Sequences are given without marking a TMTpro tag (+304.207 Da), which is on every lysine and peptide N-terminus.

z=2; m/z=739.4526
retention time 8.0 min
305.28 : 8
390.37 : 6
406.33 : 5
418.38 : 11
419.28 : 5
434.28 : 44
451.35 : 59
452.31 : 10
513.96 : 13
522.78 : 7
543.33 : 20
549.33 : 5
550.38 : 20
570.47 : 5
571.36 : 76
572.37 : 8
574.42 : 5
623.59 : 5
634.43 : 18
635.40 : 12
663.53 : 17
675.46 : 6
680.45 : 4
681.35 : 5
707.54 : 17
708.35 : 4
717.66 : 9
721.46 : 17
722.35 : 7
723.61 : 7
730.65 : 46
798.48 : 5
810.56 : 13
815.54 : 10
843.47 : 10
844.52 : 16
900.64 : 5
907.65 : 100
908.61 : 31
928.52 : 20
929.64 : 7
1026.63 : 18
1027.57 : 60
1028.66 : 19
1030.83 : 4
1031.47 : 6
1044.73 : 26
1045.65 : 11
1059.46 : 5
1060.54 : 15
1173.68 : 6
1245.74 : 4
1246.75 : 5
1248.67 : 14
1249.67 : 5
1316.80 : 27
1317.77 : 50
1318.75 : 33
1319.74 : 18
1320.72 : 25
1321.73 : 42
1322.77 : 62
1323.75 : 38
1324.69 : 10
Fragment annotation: 406.33: a1; 434.28: b1; 451.35: y1; 452.31: y1 13C; 522.78: y6^2+; 543.33: a2; 550.38: y2; 571.36: b2; 572.37: b2 13C; 663.53: y3; 730.65: precursor-H2O^2+; 798.48: b4-NH3; 810.56: y4; 815.54: b4; 900.64: a5; 907.65: y5; 908.61: y5 13C; 928.52: b5; 929.64: b5 13C; 1026.63: y6-H2O; 1027.57: b6; 1028.66: b6 13C; 1044.73: y6; 1045.65: y6 13C
Candidate peptides:
1) EHPFLVK - 99%
Mods: only the fixed ones; Precursor error: -2.9 ppm; Share of listed intensity explained: 53%; Bonds covered: 6 of 6; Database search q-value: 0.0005; Source protein: DNA-dependent protein kinase catalytic subunit (PRKDC, P78527); Organism: Homo sapiens; Observed mass: 1476.891 Da; Order not fixed by the main ion series: none

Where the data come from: Sample from Homo sapiens. Sample conditions: strain: HEK293T; material: cultured cells; extract: AHA-labelled newly synthesized proteins, streptavidin enrichment. The protein sample was treated with trypsin for digestion. The mass spectrometer used was Orbitrap Fusion Lumos, with CID as the fragmentation method. Fragment masses are of low resolution, good to about 0.5 m/z.